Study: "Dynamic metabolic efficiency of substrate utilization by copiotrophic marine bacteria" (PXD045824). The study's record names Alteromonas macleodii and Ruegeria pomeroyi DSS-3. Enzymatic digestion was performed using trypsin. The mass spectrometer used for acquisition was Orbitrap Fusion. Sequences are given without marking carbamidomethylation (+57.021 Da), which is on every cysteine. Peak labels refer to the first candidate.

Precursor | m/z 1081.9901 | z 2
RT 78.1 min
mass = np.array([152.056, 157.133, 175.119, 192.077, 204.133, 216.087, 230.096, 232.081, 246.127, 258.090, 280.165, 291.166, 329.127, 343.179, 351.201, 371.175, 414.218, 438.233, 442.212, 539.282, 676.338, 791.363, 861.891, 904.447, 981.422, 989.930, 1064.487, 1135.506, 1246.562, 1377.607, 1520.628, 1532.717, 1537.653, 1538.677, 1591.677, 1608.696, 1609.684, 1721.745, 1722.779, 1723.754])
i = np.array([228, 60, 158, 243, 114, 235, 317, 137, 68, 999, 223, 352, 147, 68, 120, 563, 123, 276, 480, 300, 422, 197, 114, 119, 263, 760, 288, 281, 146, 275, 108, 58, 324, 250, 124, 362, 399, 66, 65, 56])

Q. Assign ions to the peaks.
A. 157.13 = a(2), 204.13 = y(2), 230.10 = int PC-28, 258.09 = int PC, 291.17 = y(3), 329.13 = int APC, 371.18 = int PCI, 414.22 = a(4), 438.23 = y(4), 442.21 = b(4), 539.28 = y(5), 676.34 = y(6), 791.36 = y(7), 904.45 = y(8), 981.42 = y(17)-17^2, 989.93 = y(17)^2, 1064.49 = y(9), 1135.51 = y(10), 1246.56 = y(11)-17, 1377.61 = y(12), 1520.63 = y(13)-17, 1537.65 = y(13), 1591.68 = y(14)-17, 1608.70 = y(14), 1721.75 = y(15)

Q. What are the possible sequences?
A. IAPCIACNQACLDHTFSGK
P(correct): 0.99
Lower-ranked matches: none

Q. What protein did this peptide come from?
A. 2,4-dienoyl-CoA reductase (fadH, Q5LMH7, Ruegeria pomeroyi), residues 332 to 350.